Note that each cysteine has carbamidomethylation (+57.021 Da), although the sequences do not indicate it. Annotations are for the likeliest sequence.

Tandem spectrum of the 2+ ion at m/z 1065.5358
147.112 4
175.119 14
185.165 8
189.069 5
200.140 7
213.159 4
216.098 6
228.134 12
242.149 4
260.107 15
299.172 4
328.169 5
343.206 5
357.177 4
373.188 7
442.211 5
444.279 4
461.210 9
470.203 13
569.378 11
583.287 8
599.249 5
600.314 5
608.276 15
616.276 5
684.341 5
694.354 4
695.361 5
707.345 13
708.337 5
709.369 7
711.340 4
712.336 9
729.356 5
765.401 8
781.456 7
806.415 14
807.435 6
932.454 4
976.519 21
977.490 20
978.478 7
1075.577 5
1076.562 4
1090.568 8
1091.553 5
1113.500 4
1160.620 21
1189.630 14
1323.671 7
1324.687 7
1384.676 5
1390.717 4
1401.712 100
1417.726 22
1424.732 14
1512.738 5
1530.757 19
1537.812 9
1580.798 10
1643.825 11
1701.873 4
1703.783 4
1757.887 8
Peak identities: y(1) +R = 175.119, y(4) +GND = 461.210, y(5) +F = 608.276, y(6) +V = 707.345, y(7) +V = 806.415, y(9) +GI = 976.519, y(10) +V = 1075.577, y(11) +N = 1189.630, y(13) +PD = 1401.712, y(14) +E = 1530.757, y(15) +L = 1643.825, y(16) +N = 1757.887, b(2) +GM = 189.069, b(3) +A = 260.107, b(4) +L = 373.188, b(6) +NL = 600.314, b(7) +E = 729.356, y(13)-NH3 = 1384.676, y(14)-H2O = 1512.738, b(5)-NH3 = 470.203, b(6)-NH3 = 583.287, b(7)-H2O = 711.340, b(7)-NH3 = 712.336, internal IV-CO = 185.165, internal LN-CO = 200.140, internal IV = 213.159, internal LN = 228.134, internal ALN = 299.172, internal NLE = 357.177
Peptide candidates: {"GMALNLEPDNVGIVVFGNDR": "confident"}
Molecular formula: C92H148N26O30S; Theoretical neutral mass: 2129.0575 Da; Precursor error: -0.2 ppm; Matched intensity: 59%; Bond coverage: 14 of 19; Stretches of unproven order: G1-M2, P8-D9, G12-I13, G17-D19

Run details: The sample material stems from Nasonia vitripennis. The digest was prepared with trypsin. For these measurements the instrument was Q Exactive HF.